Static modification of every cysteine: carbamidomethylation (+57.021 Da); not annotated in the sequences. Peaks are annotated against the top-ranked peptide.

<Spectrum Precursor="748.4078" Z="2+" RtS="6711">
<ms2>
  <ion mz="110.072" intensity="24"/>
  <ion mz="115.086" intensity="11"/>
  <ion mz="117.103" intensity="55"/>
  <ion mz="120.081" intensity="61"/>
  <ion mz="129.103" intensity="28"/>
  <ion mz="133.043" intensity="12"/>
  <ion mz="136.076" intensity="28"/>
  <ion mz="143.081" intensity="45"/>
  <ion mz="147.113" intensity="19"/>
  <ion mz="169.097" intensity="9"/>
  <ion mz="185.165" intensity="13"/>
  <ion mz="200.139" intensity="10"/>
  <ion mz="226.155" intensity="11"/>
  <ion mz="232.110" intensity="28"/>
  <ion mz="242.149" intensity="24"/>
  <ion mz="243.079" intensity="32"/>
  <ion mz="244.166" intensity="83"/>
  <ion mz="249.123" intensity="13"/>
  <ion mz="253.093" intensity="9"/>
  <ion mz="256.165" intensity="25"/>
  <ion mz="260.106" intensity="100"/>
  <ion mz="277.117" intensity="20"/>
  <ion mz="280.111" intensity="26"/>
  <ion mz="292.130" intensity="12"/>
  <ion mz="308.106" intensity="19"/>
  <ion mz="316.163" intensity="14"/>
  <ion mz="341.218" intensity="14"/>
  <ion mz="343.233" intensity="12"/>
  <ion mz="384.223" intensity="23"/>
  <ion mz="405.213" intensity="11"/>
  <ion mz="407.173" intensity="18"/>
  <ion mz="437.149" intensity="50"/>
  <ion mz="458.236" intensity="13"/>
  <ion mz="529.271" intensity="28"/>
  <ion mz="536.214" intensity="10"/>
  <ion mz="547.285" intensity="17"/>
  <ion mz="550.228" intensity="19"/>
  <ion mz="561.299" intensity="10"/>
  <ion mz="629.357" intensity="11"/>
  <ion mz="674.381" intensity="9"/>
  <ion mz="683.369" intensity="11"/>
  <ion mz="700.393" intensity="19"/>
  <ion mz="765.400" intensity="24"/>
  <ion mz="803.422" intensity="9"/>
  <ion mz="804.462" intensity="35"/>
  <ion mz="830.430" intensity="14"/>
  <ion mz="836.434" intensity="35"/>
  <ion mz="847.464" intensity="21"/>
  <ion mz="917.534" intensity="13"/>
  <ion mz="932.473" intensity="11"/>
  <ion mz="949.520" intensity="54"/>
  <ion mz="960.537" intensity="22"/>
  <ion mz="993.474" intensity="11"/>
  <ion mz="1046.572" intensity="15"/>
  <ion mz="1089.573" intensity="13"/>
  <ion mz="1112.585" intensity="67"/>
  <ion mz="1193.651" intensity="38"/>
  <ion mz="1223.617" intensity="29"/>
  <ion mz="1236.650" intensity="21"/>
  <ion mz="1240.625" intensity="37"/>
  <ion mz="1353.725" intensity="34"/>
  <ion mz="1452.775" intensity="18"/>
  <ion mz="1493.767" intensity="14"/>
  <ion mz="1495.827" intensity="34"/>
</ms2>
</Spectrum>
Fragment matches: [(147.11, "y1"), (458.24, "y4"), (529.27, "y5"), (765.40, "y7"), (836.43, "y8"), (949.52, "y9"), (1112.59, "y10"), (1353.73, "y12"), (143.08, "b1"), (256.17, "b2"), (384.22, "b3"), (547.29, "b4"), (129.10, "y1-H2O"), (1223.62, "y11-NH3"), (115.09, "a1"), (405.21, "int. IQY"), (110.07, "imm(H)"), (136.08, "imm(Y)")]
Leading candidate: (+43.01)-VIQYLAHVASSHK - favoured

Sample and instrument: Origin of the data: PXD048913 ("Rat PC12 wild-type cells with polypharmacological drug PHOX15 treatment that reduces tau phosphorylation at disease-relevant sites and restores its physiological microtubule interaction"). Organism of origin: Rattus norvegicus. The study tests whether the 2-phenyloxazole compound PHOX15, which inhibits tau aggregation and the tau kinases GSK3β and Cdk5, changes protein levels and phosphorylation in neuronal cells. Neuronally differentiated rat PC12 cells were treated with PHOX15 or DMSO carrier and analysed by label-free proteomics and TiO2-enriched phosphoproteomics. Digestion was done with trypsin. Run on Q Exactive.